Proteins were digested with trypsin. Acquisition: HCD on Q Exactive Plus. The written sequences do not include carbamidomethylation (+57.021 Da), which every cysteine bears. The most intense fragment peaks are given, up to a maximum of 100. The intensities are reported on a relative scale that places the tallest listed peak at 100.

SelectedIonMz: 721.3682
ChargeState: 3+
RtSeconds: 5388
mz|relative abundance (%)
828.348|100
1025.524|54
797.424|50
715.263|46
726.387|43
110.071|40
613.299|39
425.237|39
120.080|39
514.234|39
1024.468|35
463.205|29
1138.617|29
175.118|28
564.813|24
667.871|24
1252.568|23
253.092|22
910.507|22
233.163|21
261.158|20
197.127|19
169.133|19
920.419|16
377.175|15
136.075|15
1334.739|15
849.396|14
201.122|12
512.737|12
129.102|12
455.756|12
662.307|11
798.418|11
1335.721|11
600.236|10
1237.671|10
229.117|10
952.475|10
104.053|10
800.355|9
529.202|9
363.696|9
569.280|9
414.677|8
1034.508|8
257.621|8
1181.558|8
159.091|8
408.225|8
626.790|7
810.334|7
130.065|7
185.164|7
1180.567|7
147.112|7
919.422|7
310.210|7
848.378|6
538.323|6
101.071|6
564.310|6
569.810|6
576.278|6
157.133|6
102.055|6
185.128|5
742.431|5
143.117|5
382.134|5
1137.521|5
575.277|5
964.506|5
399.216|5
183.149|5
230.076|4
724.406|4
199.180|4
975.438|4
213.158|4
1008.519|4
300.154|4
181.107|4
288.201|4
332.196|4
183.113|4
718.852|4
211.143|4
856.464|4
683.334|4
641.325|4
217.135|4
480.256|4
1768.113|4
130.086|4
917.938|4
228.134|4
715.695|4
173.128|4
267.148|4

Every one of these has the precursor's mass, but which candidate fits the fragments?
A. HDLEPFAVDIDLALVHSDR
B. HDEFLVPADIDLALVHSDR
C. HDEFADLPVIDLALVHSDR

The answer is HDEFADLPVIDLALVHSDR, option C. Matched b and y ions stand at 22 for A, 24 for B and 33 for C.

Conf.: 99%
Fragment assignments: imm E at 102.055 | imm H at 110.071 | imm F at 120.080 | internal LA-CO at 157.133 | internal PV-CO at 169.133 | y1+ at 175.118 | internal LP-CO at 183.149 | internal LA at 185.128 | internal VI-CO at 185.164 | internal PV at 197.127 | internal DL-CO at 201.122 | internal LP at 211.143 | internal VI at 213.158 | internal DL at 229.117 | b2+ at 253.092 | y4++ at 257.621 | internal ADL at 300.154 | internal LPV at 310.210 | y6++ at 363.696 | y3+ at 377.175 | b3+ at 382.134 | y7++ at 399.216 | b7++ at 414.677 | internal DLPV at 425.237 | y8++ at 455.756 | b8++ at 463.205 | b9++ at 512.737 | y4+ at 514.234 | b4+ at 529.202 | internal PVIDL at 538.323 | b10++ at 569.280 | y10++ at 569.810 | b5+ at 600.236 | y5+ at 613.299 | b11++ at 626.790 | y12++ at 667.871 | b12++ at 683.334 | b6+ at 715.263 | precursor-NH3+++ at 715.695 | b13++ at 718.852 | y13++ at 724.406 | y6+ at 726.387 | y7+ at 797.424 | a7+ at 800.355 | b7-H2O+ at 810.334 | b7+ at 828.348 | y8+ at 910.507 | b9+ at 1024.468 | y9+ at 1025.524 | y10+ at 1138.617 | y11+ at 1237.671 | b11+ at 1252.568 | y12+ at 1334.739